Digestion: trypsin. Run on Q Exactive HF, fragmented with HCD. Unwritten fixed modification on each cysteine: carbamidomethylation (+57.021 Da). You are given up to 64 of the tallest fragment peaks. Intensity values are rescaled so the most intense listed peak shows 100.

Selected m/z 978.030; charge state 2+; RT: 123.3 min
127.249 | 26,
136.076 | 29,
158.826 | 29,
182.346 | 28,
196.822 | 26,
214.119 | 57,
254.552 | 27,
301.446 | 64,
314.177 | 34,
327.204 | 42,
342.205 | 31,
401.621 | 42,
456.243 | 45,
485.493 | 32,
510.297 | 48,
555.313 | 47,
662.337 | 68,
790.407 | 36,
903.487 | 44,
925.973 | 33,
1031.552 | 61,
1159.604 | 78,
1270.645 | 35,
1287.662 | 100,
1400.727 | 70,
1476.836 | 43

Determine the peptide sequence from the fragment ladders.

The precursor ion at m/z 978.030 carries charge 2+, so its neutral mass is 1954.045 Da.

y series (read from the C-terminus; start 19.018, water plus a proton):
y(n) 662.337: +643.319 = unidentified residues
y(n) 790.407: +128.070 = Q
y(n) 903.487: +113.080 = L/I
y(n) 1031.552: +128.065 = Q
y(n) 1159.604: +128.052 = Q
y(n) 1287.662: +128.058 = Q
y(n) 1400.727: +113.065 = L/I
Remaining mass between the last y ion and MH+: 554.33 = unidentified residues

b series | from N-terminus | start H+ (1.007):
b(n) 214.119: +213.112 = possibly G + R, or N + V (order not shown)
b(n) 327.204: +113.085 = L/I
b(n) 456.243: +129.039 = E
b(n) 555.313: +99.070 = V

These singly charged ions give only part of the sequence: <213.112>LEVLQQQLQ<643.319>. L = Leu or Ile.

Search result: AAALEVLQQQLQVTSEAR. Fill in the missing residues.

213.112 = AAA (calculated 213.111)
643.319 = VTSEAR (calculated 643.329)
Total: 1954.048 Da calculated, 1954.045 Da from the precursor.

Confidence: 99%
Peak labels:
214.119	b3
327.204	b4
456.243	b5
555.313	b6
662.337	y6
790.407	y7
903.487	y8
1031.552	y9
1159.604	y10
1270.645	y11-NH3
1287.662	y11
1400.727	y12